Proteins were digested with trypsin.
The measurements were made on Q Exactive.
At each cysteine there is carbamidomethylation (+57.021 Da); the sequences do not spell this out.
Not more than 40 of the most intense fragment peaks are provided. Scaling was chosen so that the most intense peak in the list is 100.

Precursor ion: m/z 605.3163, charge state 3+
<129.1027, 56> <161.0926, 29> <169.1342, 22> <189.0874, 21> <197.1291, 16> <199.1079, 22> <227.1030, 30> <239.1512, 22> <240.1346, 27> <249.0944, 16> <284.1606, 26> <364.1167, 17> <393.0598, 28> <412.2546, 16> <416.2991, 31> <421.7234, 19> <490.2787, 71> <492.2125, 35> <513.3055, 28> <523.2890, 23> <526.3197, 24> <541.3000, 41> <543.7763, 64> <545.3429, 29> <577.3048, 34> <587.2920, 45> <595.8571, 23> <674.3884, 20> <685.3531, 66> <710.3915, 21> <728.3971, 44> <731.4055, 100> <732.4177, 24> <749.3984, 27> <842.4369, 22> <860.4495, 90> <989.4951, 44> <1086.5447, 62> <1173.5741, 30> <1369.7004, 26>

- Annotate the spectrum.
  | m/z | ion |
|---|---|
| 129.1027 | y1-H2O |
| 161.0926 | a2 |
| 169.1342 | PV-CO internal |
| 189.0874 | b2 |
| 197.1291 | PV internal |
| 199.1079 | PE-CO internal |
| 227.1030 | PE internal |
| 284.1606 | PVS internal |
| 412.2546 | KPVS internal |
| 416.2991 | y3 |
| 421.7234 | y7-H2O++ |
| 543.7763 | y9++ |
| 545.3429 | y4 |
| 587.2920 | y10++ |
| 674.3884 | y5 |
| 685.3531 | y12++ |
| 710.3915 | b7-H2O |
| 728.3971 | b7 |
| 731.4055 | y6 |
| 749.3984 | y13++ |
| 842.4369 | y7-H2O |
| 860.4495 | y7 |
| 989.4951 | y8 |
| 1086.5447 | y9 |
| 1173.5741 | y10 |
| 1369.7004 | y12 |

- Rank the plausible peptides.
  TSQKPVSPEEGEEIRK
Estimated probability: 99%